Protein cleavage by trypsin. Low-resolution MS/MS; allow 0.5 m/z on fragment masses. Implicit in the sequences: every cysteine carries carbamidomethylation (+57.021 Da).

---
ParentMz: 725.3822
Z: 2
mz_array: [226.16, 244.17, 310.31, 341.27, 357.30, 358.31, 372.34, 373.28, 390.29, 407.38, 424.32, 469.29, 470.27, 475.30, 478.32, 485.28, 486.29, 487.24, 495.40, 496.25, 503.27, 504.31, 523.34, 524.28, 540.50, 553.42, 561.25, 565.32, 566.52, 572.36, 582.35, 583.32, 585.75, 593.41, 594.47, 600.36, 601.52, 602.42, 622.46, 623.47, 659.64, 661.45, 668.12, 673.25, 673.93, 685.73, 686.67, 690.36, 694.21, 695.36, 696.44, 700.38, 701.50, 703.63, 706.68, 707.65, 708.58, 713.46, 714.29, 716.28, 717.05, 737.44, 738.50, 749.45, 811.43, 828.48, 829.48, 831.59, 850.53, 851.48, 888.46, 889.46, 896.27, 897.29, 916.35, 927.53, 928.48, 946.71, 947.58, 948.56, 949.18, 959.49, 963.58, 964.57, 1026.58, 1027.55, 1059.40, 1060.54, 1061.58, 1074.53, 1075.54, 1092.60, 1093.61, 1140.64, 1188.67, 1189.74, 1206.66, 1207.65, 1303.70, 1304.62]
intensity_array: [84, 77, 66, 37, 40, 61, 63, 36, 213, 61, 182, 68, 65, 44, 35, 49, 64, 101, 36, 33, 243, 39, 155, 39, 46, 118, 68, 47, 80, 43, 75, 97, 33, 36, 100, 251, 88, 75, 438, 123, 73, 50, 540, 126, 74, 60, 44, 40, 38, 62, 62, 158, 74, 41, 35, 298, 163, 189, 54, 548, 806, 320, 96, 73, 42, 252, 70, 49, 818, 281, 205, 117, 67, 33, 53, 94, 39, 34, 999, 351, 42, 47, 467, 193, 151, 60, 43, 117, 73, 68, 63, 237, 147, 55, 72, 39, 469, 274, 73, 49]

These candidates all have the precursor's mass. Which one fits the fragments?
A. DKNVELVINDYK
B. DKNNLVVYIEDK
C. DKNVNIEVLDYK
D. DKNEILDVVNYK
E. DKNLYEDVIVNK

Choose D, DKNEILDVVNYK.

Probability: 99%
Matched peaks: 850.53 [y7], 716.28 [parent-H2O^2], 668.12 [y11^2], 1206.66 [y10], 963.58 [y8], 622.46 [y5], 737.44 [y6], 851.48 [y7 M+1], 1207.65 [y10 M+1], 828.48 [b7], 600.36 [b5], 1092.60 [y9], 964.57 [y8 M+1], 713.46 [b6], 424.32 [y3], 523.34 [y4], 1026.58 [b9], 1093.61 [y9 M+1], 623.47 [y5 M+1], 487.24 [b4], 583.32 [b5-NH3], 738.50 [y6 M+1], 927.53 [b8], 601.52 [b5 M+1], 226.16 [b2-H2O], 244.17 [b2], 582.35 [b5-H2O], 1303.70 [b11], 1188.67 [y10-H2O], 829.48 [b7 M+1], 469.29 [b4-H2O], 310.31 [y2], 695.36 [b6-H2O], 358.31 [b3], 1027.55 [b9 M+1], 1140.64 [b10], 714.29 [b6 M+1], 1304.62 [b11 M+1], 572.36 [a5], 811.43 [b7-NH3], 524.28 [y4 M+1], 928.48 [b8 M+1], 341.27 [b3-NH3]